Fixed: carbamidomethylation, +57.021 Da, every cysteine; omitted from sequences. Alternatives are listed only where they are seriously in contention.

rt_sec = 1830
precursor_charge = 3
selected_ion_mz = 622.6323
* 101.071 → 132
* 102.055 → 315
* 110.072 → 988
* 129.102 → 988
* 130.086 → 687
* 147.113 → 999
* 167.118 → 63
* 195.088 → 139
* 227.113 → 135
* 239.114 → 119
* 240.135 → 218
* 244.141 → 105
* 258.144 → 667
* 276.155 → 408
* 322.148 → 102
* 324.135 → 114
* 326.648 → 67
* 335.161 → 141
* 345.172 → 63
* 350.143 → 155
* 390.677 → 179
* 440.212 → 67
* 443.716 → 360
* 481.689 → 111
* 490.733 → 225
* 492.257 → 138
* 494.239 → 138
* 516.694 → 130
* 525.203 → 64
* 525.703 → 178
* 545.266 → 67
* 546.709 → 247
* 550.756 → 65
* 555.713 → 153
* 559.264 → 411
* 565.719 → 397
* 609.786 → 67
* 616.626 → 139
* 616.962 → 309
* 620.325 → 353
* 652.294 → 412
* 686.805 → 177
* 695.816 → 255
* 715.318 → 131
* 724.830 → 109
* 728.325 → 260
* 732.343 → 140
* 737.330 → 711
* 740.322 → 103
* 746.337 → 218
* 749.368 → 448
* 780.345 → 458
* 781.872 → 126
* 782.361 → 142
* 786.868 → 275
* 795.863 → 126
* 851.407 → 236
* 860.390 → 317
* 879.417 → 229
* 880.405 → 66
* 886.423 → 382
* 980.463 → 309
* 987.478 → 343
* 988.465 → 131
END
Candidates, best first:
- SRFTCQVTHEGSTVEK, high
Formula: C77H124N24O28S
Mass error: +0.7 ppm
Bonds covered: 12 of 15
Matched peaks: y1 at 147.11, y2 at 276.16, y6 at 620.33, y7 at 749.37, y8 at 886.42, y8++ at 443.72, y9 at 987.48, y9++ at 494.24, b2 at 244.14, b4 at 492.26, b5 at 652.29, b5++ at 326.65, b6 at 780.35, b6++ at 390.68, b7 at 879.42, b7++ at 440.21, b8 at 980.46, b8++ at 490.73, b9++ at 559.26, b12++ at 695.82, b13++ at 746.34, b14++ at 795.86, b15++ at 860.39, y1-H2O at 129.10, y1-NH3 at 130.09, y2-H2O at 258.14, y7-NH3 at 732.34, b2-NH3 at 227.11, b9-NH3++ at 550.76, b12-H2O++ at 686.81, b13-H2O++ at 737.33, b14-H2O++ at 786.87, prec-H2O+++ at 616.63, prec-NH3+++ at 616.96, int. TH at 239.11, immonium Q at 101.07, immonium E at 102.06, immonium H at 110.07

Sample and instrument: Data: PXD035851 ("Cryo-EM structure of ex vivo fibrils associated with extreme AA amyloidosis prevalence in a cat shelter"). Source organism: Felis catus. Sample conditions: strain: domestic short hair; material: kidney; health: AA amyloidosis with renal failure; setting: animal shelter. Proteins were cut into peptides with trypsin. Spectra from Q Exactive, fragmentation method HCD.